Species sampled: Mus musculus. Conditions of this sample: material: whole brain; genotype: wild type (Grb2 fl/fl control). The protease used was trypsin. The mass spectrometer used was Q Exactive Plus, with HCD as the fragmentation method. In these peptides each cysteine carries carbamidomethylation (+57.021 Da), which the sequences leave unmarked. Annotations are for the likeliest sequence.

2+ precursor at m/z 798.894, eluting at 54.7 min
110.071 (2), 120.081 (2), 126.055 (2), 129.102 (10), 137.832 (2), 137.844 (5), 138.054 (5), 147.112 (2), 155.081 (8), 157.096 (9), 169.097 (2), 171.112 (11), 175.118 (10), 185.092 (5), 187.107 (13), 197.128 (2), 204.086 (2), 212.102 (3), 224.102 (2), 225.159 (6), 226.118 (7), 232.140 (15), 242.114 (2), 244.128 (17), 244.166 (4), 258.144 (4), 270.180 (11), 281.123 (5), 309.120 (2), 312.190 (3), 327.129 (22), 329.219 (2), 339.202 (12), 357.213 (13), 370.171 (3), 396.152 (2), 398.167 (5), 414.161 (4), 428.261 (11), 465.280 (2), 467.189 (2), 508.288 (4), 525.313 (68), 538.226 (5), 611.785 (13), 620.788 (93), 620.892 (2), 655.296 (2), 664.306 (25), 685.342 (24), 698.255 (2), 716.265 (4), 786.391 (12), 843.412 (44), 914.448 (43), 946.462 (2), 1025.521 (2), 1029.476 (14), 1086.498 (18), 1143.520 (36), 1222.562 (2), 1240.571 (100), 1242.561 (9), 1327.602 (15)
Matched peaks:
y1	175.118
y2	232.140
y4	428.261
y5	525.313
y6	685.342
y7	786.391
y8	843.412
y9	914.448
y10	1029.476
y11	1086.498
y12	1143.520
y13	1240.571
y13²⁺	620.788
y14	1327.602
y14²⁺	664.306
b2	171.112
b3	270.180
b4	357.213
y5-NH3	508.288
y13-H2O	1222.562
y13-H2O²⁺	611.785
y14-H2O²⁺	655.296
b4-H2O	339.202
a4	329.219
internal GV-CO	129.102
internal PG	155.081
internal GV	157.096
internal VS-H2O	169.097
internal SP	185.092
internal VS	187.107
internal PV	197.128
internal PGG	212.102
internal SPG-H2O	224.102
internal GVS-H2O	226.118
internal SPG	242.114
internal GVS	244.128
internal PGGD	327.129
internal PGGDA	398.167
Peptide call: LGVSPGGDAGTCPPVGR - 99%
Calculated mass: 1595.7726 Da
Intensity explained: 89%
Bond coverage: 14 of 16
Source protein: Cortactin-binding protein 2 (Cttnbp2, B9EJA2)
Position in protein: 507-523
Taxon: Mus musculus
Precursor neutral mass: 1595.773 Da